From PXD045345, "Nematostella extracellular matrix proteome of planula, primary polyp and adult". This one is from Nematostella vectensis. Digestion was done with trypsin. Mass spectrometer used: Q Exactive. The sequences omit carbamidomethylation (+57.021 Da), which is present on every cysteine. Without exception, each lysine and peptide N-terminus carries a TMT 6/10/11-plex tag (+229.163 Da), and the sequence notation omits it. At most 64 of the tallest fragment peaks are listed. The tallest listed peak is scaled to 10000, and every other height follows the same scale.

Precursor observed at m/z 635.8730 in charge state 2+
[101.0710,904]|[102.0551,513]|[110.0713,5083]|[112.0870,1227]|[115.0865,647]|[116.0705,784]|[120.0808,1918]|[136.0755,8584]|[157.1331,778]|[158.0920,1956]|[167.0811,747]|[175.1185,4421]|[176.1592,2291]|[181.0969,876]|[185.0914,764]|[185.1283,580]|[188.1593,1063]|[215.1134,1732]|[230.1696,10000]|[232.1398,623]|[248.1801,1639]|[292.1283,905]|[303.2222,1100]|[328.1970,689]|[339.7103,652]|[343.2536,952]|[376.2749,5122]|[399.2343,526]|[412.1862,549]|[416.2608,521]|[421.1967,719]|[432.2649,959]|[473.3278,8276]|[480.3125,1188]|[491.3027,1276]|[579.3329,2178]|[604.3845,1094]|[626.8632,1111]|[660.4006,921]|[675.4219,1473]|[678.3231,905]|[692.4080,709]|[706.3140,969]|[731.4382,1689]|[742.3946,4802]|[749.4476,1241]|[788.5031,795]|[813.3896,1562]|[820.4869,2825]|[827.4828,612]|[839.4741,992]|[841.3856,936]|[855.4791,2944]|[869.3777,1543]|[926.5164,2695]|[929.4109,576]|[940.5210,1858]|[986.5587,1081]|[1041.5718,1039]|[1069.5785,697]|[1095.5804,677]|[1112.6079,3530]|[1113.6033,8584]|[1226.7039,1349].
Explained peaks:
175.1185 → y1
232.1398 → y2
416.2608 → y4
692.4080 → y6
839.4741 → y7
940.5210 → y8
432.2649 → b2
579.3329 → b3
742.3946 → b4
855.4791 → b5
926.5164 → b6
158.0920 → y1-NH3
215.1134 → y2-NH3
328.1970 → y3-NH3
399.2343 → y4-NH3
303.2222 → a1
827.4828 → a5
626.8632 → precursor-H2O²⁺
412.1862 → int. TFY
112.0870 → immonium R-NH3
120.0808 → immonium F
136.0755 → immonium Y
230.1696 → cleaved tag
Plausible peptides:
1. TTFYIALGR	0.99
Monoisotopic mass: 1269.7284 Da; Precursor mass error: +2.4 ppm; Explained intensity: 43%; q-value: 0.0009; Source protein: Importin N-terminal domain-containing protein (NEMVEDRAFT_v1g30364, A7RIM5); Taxon: Nematostella vectensis; Neutral mass: 1269.731 Da